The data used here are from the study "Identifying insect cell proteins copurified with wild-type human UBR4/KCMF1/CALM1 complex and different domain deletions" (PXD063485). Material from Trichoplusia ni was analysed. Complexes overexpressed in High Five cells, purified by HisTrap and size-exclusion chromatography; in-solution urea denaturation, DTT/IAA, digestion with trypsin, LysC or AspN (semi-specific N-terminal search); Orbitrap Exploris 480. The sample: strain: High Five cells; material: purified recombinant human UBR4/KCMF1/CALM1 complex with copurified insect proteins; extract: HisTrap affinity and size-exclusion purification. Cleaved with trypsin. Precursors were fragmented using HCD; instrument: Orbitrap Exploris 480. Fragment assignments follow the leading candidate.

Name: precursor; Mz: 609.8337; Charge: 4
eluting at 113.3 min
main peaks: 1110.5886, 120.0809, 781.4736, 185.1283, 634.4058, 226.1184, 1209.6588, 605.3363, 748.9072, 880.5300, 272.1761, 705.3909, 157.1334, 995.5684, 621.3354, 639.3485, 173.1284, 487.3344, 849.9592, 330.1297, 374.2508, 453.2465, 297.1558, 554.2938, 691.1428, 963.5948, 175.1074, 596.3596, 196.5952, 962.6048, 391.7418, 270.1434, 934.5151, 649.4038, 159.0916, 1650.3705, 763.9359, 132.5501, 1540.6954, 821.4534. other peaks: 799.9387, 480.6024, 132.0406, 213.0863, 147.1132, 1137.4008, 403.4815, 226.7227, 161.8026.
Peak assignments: 147.11 = y1 +K, 374.25 = y3 +AR, 487.33 = y4 +I, 634.41 = y5 +F, 781.47 = y6 +F, 880.53 = y7 +V, 995.57 = y8 +D, 1110.59 = y9 +D, 1209.66 = y10 +V, 605.34 = y10^2, 705.39 = y12^2 +SL, 748.91 = y13^2 +S, 849.96 = y15^2 +TT, 185.13 = b2 +LA, 639.35 = b7, 621.34 = b7-H2O, 821.45 = b9-H2O, 157.13 = a2, 226.12 = int. PQ, 270.14 = int. ATP, 297.16 = int. PQA, 330.13 = int. VDD, 453.25 = int. PQAGV, 554.29 = int. PQAGVT, 120.08 = imm(F)
Candidates: {"LATPQAGVTTSSLVDDVFFIARK": "almost certain"}
Modified residues: none | Elemental formula: C110H178N28O34 | Precursor mass error: -0.1 ppm | Cleavages seen: 14 of 22 | Protein: Conserved oligomeric Golgi complex subunit 4 (LOC113501375, A0A7E5WCD6) | Position in protein: 388-410 | Stretches of unproven order: L1-A2, T3-G7, S12-L13, A21-R22